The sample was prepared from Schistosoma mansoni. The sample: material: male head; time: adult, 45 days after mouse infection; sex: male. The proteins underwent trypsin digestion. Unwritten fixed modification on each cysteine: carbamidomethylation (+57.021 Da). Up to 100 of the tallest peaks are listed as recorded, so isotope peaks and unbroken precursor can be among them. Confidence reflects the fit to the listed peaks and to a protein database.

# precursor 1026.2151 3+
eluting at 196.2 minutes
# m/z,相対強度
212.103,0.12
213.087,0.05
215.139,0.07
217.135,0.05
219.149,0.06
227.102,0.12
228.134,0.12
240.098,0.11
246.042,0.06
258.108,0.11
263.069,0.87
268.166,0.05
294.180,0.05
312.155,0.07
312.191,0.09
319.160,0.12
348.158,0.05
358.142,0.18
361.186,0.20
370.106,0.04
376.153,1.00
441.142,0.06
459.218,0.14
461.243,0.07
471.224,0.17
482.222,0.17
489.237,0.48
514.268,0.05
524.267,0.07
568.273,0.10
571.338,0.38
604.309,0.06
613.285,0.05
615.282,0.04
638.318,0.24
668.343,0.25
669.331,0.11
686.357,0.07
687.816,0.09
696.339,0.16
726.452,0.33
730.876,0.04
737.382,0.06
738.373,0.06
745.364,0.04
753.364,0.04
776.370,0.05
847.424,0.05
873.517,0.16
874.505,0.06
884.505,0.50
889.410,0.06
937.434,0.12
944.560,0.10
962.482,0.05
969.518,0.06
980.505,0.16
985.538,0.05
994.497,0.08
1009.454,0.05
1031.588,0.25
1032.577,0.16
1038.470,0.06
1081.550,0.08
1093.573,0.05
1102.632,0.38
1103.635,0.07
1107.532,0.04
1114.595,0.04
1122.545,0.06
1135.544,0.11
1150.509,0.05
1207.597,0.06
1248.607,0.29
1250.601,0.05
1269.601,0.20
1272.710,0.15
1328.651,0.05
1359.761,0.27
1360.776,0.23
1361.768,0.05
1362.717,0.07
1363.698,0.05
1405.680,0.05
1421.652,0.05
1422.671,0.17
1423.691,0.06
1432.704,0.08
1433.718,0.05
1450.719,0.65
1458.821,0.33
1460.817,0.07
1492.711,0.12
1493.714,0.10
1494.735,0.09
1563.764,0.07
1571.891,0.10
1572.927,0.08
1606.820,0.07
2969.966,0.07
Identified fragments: y6 (726.452); y7 +F (873.517); y8 +A (944.560); y9 +S (1031.588); y10 +A (1102.632); y12 +GL (1272.710); y13 +S (1359.761); y14 +V (1458.821); y15 +I (1571.891); b2 +QE (258.108); b14^2+ (753.364); b2-18 (240.098); b13-18^2+ (687.816); b22-18^2+ (1093.573); y10 isotope (1103.635); y13 isotope (1360.776); y13 2nd isotope (1361.768)
Rank 1: QEPLTDADLGSHQIIVSGLASAFPELLVR
Probability correct: 0.90
Mods: none
Share of listed intensity explained: 21%
Cleavages seen: 10 of 28
Neutral mass: 3075.623 Da